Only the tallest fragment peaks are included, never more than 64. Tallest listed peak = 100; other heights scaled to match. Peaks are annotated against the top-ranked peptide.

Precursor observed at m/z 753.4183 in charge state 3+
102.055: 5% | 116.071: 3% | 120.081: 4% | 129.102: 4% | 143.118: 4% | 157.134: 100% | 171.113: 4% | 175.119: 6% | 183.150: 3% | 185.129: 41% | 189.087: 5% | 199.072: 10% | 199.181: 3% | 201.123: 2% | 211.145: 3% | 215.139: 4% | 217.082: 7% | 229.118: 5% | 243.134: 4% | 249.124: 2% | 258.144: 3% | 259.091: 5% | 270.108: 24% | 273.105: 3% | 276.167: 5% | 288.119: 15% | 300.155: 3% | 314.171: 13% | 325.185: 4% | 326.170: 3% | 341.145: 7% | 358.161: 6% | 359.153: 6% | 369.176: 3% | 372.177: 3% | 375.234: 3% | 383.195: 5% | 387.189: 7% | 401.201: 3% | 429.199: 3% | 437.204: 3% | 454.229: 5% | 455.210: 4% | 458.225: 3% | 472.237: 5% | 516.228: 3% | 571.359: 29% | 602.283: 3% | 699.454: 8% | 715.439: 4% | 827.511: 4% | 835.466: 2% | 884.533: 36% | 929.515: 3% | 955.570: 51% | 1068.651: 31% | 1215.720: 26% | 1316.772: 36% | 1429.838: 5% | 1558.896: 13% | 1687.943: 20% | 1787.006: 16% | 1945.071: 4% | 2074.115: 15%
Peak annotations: none
First choice: unassigned
Neutral mass: 2257.233 Da

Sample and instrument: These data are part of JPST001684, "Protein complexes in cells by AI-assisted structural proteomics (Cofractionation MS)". Material from Bacillus subtilis subsp. subtilis str. 168 was analysed. Conditions of this sample: strain: 168. enzyme=trypsin. Acquisition was done on Q Exactive.